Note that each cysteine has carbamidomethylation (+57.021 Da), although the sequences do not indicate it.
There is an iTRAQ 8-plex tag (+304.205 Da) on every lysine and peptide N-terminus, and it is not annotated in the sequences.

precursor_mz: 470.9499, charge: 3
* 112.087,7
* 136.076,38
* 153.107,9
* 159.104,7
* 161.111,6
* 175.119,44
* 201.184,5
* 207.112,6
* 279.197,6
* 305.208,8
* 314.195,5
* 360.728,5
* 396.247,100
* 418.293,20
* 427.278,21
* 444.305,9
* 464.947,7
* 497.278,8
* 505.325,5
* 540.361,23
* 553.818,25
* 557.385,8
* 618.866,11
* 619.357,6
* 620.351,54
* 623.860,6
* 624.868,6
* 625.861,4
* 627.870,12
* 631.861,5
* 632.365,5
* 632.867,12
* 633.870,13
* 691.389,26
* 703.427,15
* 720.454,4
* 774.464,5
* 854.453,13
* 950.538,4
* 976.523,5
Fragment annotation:
- y1, 175.119
- y3, 444.305
- y4, 557.385
- y4++, 279.197
- y5, 720.454
- y5++, 360.728
- y6++, 396.247
- y8++, 497.278
- b1, 418.293
- b2, 505.325
- b3, 620.351
- b4, 691.389
- b5, 854.453
- b8++, 618.866
- y2-NH3, 314.195
- y3-NH3, 427.278
- y4-NH3, 540.361
- y5-NH3, 703.427
- y6-NH3, 774.464
- y8-NH3, 976.523
- prec-H2O+++, 464.947
- R-NH3 immonium, 112.087
- Y immonium, 136.076
Best match: LSDAYILRR [99%]
Modifications: only the fixed ones
Mass error: -1.3 ppm
Backbone bonds with an ion: 7 of 8
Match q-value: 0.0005
Stretches of unproven order: L7-R8

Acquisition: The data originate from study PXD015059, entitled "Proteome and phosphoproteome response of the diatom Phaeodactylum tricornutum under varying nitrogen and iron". The sample under study is from Phaeodactylum tricornutum. Recorded for this sample: material: cells. Proteins were digested with trypsin. Measurements were performed with LTQ Orbitrap Velos as the instrument.